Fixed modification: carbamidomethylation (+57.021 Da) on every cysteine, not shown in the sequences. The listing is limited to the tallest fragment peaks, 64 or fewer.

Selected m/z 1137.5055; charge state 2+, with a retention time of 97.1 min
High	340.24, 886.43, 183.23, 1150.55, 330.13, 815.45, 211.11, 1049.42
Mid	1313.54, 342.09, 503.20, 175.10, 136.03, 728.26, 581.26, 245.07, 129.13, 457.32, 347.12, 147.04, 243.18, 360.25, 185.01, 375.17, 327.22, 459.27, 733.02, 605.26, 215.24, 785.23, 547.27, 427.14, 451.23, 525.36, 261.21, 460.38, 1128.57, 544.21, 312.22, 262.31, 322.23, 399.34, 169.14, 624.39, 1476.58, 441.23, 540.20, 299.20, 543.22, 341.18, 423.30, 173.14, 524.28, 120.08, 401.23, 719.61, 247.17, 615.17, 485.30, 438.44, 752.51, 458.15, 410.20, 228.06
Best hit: VDDEPLEYYTYASFMQFR
Confidence: 99%
Alternative assignments: none in contention
Modified residues: none
Formula: C105H144N22O33S
Calculated monoisotopic mass: 2272.9987 Da
Share of listed intensity explained: 34%
Cleavages seen: 12 of 17
Source protein: Uncharacterized protein (SPN3US_0031, G5DEC4)
Location: 470-487
Species: Salmonella phage
Precursor neutral mass: 2272.996 Da
Order not shown by the fragments: V1-D3, P5-E7, M15-Q16
Assignments:
120.08	immonium F
136.03	immonium Y
175.10	y1
312.22	b3-H2O
322.23	y2
330.13	b3
441.23	b4-H2O
459.27	b4
581.26	y4
728.26	y5
815.45	y6
886.43	y7
1049.42	y8
1128.57	parent-H2O 2+
1150.55	y9
1313.54	y10
1476.58	y11

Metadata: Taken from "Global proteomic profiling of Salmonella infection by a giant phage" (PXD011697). In terms of species, the sample is from Salmonella phage SPN3US. The sample: material: cells; medium: M9CA medium with glucose. The digesting enzyme was trypsin. For these measurements the instrument was Orbitrap Fusion Lumos. Fragment masses are of low resolution, good to about 0.5 m/z.